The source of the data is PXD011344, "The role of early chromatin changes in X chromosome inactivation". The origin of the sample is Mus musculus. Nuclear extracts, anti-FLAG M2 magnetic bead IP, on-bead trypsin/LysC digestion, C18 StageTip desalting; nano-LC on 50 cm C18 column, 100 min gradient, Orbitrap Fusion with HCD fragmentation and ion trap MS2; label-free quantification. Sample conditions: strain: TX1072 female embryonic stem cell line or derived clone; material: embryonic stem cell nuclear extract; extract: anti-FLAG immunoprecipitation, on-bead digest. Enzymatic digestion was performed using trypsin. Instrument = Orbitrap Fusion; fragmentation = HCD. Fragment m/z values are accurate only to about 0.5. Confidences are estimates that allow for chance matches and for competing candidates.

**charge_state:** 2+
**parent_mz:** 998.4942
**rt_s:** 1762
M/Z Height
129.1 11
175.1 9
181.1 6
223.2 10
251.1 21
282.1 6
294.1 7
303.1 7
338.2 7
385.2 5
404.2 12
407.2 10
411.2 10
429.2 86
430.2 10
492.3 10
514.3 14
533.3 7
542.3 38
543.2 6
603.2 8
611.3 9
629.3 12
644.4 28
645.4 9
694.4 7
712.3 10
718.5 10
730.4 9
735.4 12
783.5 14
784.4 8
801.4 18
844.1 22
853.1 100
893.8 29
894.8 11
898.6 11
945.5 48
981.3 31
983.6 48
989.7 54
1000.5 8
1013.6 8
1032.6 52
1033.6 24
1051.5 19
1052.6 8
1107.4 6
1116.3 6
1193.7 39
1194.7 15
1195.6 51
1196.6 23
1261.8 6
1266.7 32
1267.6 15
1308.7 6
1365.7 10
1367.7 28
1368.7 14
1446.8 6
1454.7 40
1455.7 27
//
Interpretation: YQHLSTAYSPITTETQR (99%)
Modified residues: none; Calculated monoisotopic mass: 1994.9698 Da; Share of listed intensity explained: 69%
Peak assignments: {"175.1": "y1", "303.1": "y2", "404.2": "y3", "411.2": "b3-H2O", "429.2": "b3", "430.2": "b3 M+1", "514.3": "a4", "533.3": "y4", "542.3": "b4", "543.2": "b4 M+1", "611.3": "b5-H2O", "629.3": "b5", "712.3": "b6-H2O", "718.5": "y6-NH3", "730.4": "b6", "735.4": "y6", "783.5": "b7-H2O", "801.4": "b7", "844.1": "y15-H2O^2", "853.1": "y15^2", "945.5": "y8", "989.7": "prec-H2O^2", "1032.6": "y9", "1033.6": "y9 M+1", "1051.5": "b9", "1052.6": "b9 M+1", "1195.6": "y10", "1196.6": "y10 M+1", "1261.8": "b11", "1266.7": "y11", "1267.6": "y11 M+1", "1367.7": "y12", "1368.7": "y12 M+1", "1446.8": "b13-NH3", "1454.7": "y13", "1455.7": "y13 M+1"}